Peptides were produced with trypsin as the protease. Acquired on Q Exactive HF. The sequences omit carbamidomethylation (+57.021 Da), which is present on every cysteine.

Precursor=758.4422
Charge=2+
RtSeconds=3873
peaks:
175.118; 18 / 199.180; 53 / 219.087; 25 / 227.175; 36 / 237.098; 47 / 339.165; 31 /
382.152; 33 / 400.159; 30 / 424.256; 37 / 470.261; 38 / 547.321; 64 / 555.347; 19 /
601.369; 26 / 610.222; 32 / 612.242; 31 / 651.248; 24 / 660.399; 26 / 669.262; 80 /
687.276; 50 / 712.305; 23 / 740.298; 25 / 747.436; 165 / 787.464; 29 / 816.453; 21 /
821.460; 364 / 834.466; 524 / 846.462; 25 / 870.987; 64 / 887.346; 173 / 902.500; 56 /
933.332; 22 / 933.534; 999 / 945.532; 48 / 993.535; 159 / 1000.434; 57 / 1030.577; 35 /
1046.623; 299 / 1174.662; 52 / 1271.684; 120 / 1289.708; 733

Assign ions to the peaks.
y1 175.118
a2 199.180
b2 227.175
b4 470.261
y5 547.321
y6 660.399
y7 747.436
y8-H2O 816.453
y8 834.466
y9 933.534
y10 1046.623
y11 1174.662
y12-H2O 1271.684
y12 1289.708

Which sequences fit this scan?
LIS(fo)QIVSSITASLR (90%)

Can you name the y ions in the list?
y1, y5, y6, y7, y8, y9, y10, y11 and y12.

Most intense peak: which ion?
At m/z 933.534 the ion is y9, which denotes the last 9 residues (VSSITASLR), charge 1+.

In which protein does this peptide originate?
Tubulin alpha-1B chain (P81947), residues 230 to 243; number of other genes with the same peptide: 3.

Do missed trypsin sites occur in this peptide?
Zero.